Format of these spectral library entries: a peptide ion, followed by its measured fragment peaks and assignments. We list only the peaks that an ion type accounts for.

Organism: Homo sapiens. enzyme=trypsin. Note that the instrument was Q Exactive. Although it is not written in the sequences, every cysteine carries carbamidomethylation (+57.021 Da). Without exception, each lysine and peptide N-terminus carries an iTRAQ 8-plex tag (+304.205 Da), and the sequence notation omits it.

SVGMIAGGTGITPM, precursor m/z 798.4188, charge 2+
1135.604 = 10% "b10"; 1117.586 = 4% "b10-H2O"; 977.537 = 6% "b8"; 920.506 = 4% "b7"; 863.495 = 13% "b6"; 792.457 = 24% "b5"
679.372 = 31% "b4"; 651.381 = 8% "a4"; 548.329 = 13% "b3"; 491.309 = 8% "b2"; 473.295 = 5% "b2-H2O"; 392.242 = 10% "b1"
348.158 = 10% "y3"; 272.161 = 8% "int(TGI)"; 247.111 = 100% "y2"; 150.058 = 4% "y1"
Confidence in the match: 0.99

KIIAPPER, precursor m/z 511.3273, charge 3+
795.473 = 39% "y7"; 682.389 = 33% "y6"; 569.302 = 40% "y5"; 517.858 = 17% "b4++"; 498.267 = 42% "y4"; 482.340 = 17% "b3++"
481.241 = 37% "y4-NH3"; 425.798 = 35% "b2++"; 384.186 = 12% "y3-NH3"; 369.256 = 100% "b1++"; 305.209 = 56% "tag ion"; 175.119 = 95% "y1"
158.092 = 17% "y1-NH3"; 102.055 = 18% "imm E"
Confidence in the match: 0.98

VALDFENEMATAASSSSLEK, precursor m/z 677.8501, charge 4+
1222.624 = 18% "b8"; 1093.580 = 12% "b7"; 1041.574 = 9% "y7"; 979.536 = 34% "b6"; 954.536 = 8% "y6"; 867.502 = 10% "y5"
850.494 = 28% "b5"; 780.473 = 18% "y4"; 703.425 = 100% "b4"; 693.441 = 23% "y3"; 588.399 = 37% "b3"; 580.358 = 79% "y2"
562.348 = 26% "y2-H2O"; 475.315 = 69% "b2"; 451.315 = 97% "y1"; 404.277 = 88% "b1"; 376.283 = 11% "a1"; 305.209 = 27% "tag ion"
300.156 = 9% "int(ALD)"; 277.118 = 11% "int(FE)"; 244.130 = 9% "int(ATA)"; 244.093 = 34% "int(EN)"; 243.133 = 6% "int(LE)"; 229.118 = 6% "int(LD)"
226.118 = 17% "int(ATA-H2O)"; 226.082 = 31% "int(EN-H2O)"; 216.098 = 7% "int(EN-CO)"; 201.124 = 9% "int(SL)"; 173.128 = 15% "int(SL-CO)"; 173.092 = 20% "int(AT)"
159.077 = 6% "int(AS)"; 155.081 = 13% "int(AT-H2O)"; 104.053 = 22% "imm M"; 102.055 = 29% "imm E"
Confidence in the match: 0.99

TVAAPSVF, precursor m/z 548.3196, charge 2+
831.483 = 12% "b6"; 813.472 = 37% "b6-H2O"; 647.399 = 92% "b4"; 619.402 = 8% "a4"; 576.363 = 100% "b3"; 558.347 = 9% "b3-H2O"
505.325 = 49% "b2"; 487.316 = 14% "b2-H2O"; 477.330 = 10% "a2"; 406.255 = 29% "b1"; 305.209 = 9% "tag ion"; 265.154 = 9% "y2"
166.086 = 44% "y1"
Confidence in the match: 0.99